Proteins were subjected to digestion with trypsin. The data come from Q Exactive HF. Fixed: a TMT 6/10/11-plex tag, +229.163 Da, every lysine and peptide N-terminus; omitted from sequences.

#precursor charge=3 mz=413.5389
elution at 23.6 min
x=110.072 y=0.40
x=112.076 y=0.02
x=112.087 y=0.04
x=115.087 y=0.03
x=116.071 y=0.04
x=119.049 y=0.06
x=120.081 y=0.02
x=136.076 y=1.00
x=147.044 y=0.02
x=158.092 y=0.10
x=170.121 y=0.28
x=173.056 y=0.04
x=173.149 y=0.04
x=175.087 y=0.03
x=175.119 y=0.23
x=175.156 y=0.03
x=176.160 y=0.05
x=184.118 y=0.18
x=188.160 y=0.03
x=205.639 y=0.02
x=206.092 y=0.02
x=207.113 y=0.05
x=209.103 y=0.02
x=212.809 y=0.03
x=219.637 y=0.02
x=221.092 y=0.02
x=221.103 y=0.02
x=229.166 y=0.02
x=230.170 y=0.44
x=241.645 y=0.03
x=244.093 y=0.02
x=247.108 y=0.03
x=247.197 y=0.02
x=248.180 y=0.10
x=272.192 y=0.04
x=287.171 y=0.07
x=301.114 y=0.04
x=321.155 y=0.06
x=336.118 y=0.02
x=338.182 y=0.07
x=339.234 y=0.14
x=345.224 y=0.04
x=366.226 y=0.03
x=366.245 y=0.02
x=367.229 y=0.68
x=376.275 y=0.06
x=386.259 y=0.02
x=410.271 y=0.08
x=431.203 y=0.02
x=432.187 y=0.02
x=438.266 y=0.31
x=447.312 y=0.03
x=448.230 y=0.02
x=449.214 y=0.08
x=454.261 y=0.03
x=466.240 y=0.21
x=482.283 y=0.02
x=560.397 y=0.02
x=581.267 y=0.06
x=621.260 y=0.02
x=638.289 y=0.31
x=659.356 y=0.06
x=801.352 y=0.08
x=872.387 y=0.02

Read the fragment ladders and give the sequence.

The precursor ion at m/z 413.5389 carries charge 3+, so its neutral mass is 1237.595 Da.

y series, read from the C-terminus, beginning at water plus a proton (19.018):
y1 175.119: +156.101 = R
y2 338.182: +163.063 = Y
y3 466.240: +128.058 = Q
y4 581.267: +115.027 = D
y5 638.289: +57.022 = G
y6 801.352: +163.063 = Y
y7 872.387: +71.035 = A
Last y ion to MH+: 366.22 = H with the terminal +229.16

The b series is read from the N-terminus and starts from a proton (1.007):
b1 367.229: +366.222 = H with the terminal +229.16
b2 438.266: +71.037 = A

The match is HAYGDQYR (calculated mass 1237.604 Da).

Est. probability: 99%
Explained peaks: 175.119 (y1), 338.182 (y2), 466.240 (y3), 581.267 (y4), 638.289 (y5), 801.352 (y6), 872.387 (y7), 367.229 (b1), 184.118 (b1^2+), 438.266 (b2), 219.637 (b2^2+), 158.092 (y1-NH3), 321.155 (y2-NH3), 448.230 (y3-H2O), 449.214 (y3-NH3), 621.260 (y5-NH3), 339.234 (a1), 410.271 (a2), 173.056 (int(GD)), 221.092 (int(YG)), 244.093 (int(DQ)), 301.114 (int(GDQ)), 336.118 (int(YGD)), 110.072 (immonium H), 112.087 (immonium R-NH3), 136.076 (immonium Y), 230.170 (cleaved tag)